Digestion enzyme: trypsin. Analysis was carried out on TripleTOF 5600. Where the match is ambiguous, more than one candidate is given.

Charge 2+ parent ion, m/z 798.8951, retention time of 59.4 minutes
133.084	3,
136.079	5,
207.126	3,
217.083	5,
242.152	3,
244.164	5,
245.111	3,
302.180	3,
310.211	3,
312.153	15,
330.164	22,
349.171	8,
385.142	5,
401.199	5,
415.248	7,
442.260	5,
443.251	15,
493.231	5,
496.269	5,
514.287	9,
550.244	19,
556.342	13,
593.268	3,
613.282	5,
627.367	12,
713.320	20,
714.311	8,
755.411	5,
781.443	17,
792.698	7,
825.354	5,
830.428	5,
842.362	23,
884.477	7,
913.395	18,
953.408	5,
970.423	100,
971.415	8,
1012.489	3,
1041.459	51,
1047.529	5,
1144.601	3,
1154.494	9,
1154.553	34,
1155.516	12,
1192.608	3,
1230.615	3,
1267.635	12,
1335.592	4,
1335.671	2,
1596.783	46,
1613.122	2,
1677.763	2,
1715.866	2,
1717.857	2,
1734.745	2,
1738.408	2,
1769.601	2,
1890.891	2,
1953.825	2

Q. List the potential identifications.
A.
  DTIILAGAEYGSGSSR 99%

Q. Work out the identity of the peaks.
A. 136.079 imm. Y, 217.083 b2, 242.152 internal LAG, 312.153 b3-H2O, 330.164 b3, 443.251 b4, 493.231 y5, 556.342 b5, 627.367 b6, 713.320 y7, 842.362 y8, 884.477 b9, 913.395 y9, 953.408 y10-NH3, 970.423 y10, 1041.459 y11, 1047.529 b10, 1154.553 y12, 1230.615 b13-H2O, 1267.635 y13, 1596.783 precursor